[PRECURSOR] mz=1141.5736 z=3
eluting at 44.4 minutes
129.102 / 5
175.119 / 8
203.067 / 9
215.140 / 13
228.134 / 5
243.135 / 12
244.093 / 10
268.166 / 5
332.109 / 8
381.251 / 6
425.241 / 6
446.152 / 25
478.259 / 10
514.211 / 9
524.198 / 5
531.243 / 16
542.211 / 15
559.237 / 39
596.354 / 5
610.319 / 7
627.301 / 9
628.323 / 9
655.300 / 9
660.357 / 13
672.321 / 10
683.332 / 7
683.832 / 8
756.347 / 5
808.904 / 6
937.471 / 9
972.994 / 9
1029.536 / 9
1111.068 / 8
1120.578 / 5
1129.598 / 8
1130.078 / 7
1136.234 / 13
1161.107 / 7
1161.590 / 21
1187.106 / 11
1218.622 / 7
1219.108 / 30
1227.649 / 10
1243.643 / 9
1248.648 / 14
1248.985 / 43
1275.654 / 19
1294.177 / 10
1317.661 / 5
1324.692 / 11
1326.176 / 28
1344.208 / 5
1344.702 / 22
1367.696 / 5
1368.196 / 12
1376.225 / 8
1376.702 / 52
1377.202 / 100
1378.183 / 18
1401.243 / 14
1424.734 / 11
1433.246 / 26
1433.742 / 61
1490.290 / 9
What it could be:
1. SDENLLTTLDTYLASGIHIGTQQKTEDM[Oxidation]RR | good
Calculated mass: 3421.6784 Da; Error: +6.0 ppm; Cleavages seen: 9 of 29; Species: Methanococcus maripaludis; Neutral mass: 3421.699 Da; Order not shown by the fragments: S1-D2, T7-H18, G20-D27, M28-R29
Ions assigned: [(175.119, "y1"), (203.067, "b2"), (332.109, "b3"), (446.152, "b4"), (478.259, "y3"), (531.243, "a5"), (542.211, "b5-17"), (559.237, "b5"), (655.300, "b6-17"), (672.321, "b6"), (683.332, "y11(2+)"), (683.832, "y11(2+) 13C"), (756.347, "b7-17"), (972.994, "b18(2+)"), (1029.536, "b19(2+)"), (1367.696, "y24-17(2+)"), (1368.196, "y24-17(2+) 13C")]

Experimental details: Organisms in this study: Nitratidesulfovibrio vulgaris str. Hildenborough and Methanococcus maripaludis S2. Recorded for this sample: treatment: monoculture; material: whole cells; medium: CCMA medium, anaerobic, 37 °C; time: stationary phase. Enzyme used for proteolysis: trypsin. Spectra from Orbitrap Exploris 480, fragmentation method HCD.